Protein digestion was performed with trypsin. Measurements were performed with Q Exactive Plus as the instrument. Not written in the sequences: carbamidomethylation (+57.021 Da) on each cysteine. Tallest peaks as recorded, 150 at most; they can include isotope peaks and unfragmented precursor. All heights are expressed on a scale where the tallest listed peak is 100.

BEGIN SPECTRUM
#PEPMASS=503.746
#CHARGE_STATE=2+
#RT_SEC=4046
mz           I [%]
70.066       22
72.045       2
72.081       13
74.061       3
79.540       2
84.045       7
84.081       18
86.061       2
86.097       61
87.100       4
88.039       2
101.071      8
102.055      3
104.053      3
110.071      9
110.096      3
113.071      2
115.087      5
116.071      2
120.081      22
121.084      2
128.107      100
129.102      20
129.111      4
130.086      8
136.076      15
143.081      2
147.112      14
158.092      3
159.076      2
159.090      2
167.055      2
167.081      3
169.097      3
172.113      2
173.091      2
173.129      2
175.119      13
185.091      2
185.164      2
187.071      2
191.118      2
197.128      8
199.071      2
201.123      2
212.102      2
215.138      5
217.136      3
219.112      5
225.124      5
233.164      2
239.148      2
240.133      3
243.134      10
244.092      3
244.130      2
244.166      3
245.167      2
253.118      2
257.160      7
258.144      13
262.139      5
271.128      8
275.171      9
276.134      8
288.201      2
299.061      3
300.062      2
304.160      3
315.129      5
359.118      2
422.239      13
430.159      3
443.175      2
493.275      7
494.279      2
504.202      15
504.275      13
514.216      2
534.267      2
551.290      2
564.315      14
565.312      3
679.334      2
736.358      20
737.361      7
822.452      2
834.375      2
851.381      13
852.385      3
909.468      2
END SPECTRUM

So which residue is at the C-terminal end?
Residue: lysine (K).

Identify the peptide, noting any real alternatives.
1. [Acetyl]-LDGDAAFQK (probable)

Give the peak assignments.
128.107 a1, 86.097 immonium L/I, 120.081 immonium F, 129.102 y1-H2O, 736.358 y7, 84.081 immonium K-NH3, 147.112 y1, 564.315 y5, 258.144 y2-NH3, 422.239 y3, 851.381 y8, 243.134 a2, 275.171 y2, 271.128 b2, 276.134 int. FQ, 101.071 immonium Q, 130.086 y1-NH3, 84.045 immonium Q-NH3, 737.361 y7 M+1, 257.160 y2-H2O, 493.275 y4, 315.129 int. GDAA, 219.112 int. AF, 115.087 int. AA-CO, 87.100 immonium L/I M+1, 129.111 a1 M+1, 852.385 y8 M+1, 244.092 int. GDA, 834.375 y8-NH3, 679.334 y6, 159.076 int. DA-CO, 143.081 int. AA, 88.039 immonium D, 253.118 b2-H2O, 191.118 int. AF-CO, 494.279 y4 M+1, 121.084 immonium F M+1, 359.118 int. DGDA, 514.216 b5, 443.175 b4, 187.071 int. DA

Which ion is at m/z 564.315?
The peak at m/z 564.315 belongs to y5, i.e. the last 5 residues (AAFQK), charge 1+.